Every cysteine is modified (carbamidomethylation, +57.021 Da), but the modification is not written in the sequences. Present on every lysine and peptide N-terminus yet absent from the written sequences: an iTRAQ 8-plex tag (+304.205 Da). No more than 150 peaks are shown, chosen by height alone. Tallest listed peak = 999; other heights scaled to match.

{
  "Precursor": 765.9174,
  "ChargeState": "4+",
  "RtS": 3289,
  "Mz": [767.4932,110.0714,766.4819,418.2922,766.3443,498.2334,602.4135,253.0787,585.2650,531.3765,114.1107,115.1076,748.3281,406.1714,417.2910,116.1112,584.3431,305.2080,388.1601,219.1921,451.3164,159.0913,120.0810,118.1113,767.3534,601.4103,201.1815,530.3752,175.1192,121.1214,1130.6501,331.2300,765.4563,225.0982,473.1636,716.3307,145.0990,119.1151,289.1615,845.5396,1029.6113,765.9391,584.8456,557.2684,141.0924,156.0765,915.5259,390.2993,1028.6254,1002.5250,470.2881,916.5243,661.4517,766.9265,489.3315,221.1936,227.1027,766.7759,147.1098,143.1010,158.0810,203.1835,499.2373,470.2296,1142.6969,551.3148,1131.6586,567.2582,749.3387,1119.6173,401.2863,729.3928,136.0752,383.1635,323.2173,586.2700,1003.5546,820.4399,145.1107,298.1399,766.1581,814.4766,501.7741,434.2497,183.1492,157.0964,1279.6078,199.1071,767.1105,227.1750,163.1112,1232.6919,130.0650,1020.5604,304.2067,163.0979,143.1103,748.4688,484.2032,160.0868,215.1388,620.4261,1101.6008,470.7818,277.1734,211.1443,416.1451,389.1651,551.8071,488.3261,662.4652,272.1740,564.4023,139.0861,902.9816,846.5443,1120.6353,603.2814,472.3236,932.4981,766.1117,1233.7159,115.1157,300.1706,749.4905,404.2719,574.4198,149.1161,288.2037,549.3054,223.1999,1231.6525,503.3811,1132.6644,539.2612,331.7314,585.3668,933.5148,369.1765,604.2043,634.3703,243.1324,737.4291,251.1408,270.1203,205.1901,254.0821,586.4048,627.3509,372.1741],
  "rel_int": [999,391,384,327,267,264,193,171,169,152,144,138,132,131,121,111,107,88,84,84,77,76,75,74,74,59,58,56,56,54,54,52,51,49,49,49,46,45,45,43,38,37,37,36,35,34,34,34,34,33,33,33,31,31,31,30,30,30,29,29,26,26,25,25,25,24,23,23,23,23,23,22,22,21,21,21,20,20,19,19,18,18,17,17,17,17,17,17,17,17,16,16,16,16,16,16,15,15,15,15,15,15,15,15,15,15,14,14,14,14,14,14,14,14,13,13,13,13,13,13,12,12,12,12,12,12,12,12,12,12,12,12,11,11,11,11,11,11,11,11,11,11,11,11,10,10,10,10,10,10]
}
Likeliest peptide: ELSN[Deamidated]ALSVILEEPEAADEPSPLK, probability 0.85
Modifications: deamidation on N4; Elemental formula: C121[13C]14H222N30[15N]2O47; Precursor mass error: +1.0 ppm; Explained intensity: 13%; Backbone bonds with an ion: 12 of 22; Protein match: Endothelin-converting enzyme 1 (C7M84_021305, A0A3R7LPK0); Position in protein: 171-193; Taxon: Penaeus vannamei; Observed mass: 3059.640 Da; Order not fixed by the main ion series: L2-S3, N4-A5, L10-E12, P13-E18, P19-S20
Explained peaks: 114.11 is reporter | 115.11 is reporter | 115.12 is reporter | 116.11 is reporter | 118.11 is reporter | 119.12 is reporter | 121.12 is reporter | 331.23 is y3²⁺ | 331.73 is y3²⁺+i | 434.25 is b1 | 451.32 is y1 | 564.40 is y2 | 634.37 is b3 | 661.45 is y3 | 729.39 is y11²⁺ | 820.44 is b5 | 845.54 is y5 | 846.54 is y5+i | 933.51 is b6 | 1002.53 is b7-H2O | 1020.56 is b7 | 1101.60 is b8-H2O | 1119.62 is b8 | 1232.69 is b9

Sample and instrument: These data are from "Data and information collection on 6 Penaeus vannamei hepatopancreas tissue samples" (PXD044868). The biological material was derived from Penaeus vannamei. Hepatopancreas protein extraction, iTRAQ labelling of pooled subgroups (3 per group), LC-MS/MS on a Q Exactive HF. Sample conditions: material: hepatopancreas; treatment: white spot syndrome virus infection; time: 12 h post infection. The digest was prepared with trypsin. Analysis was carried out on Q Exactive HF.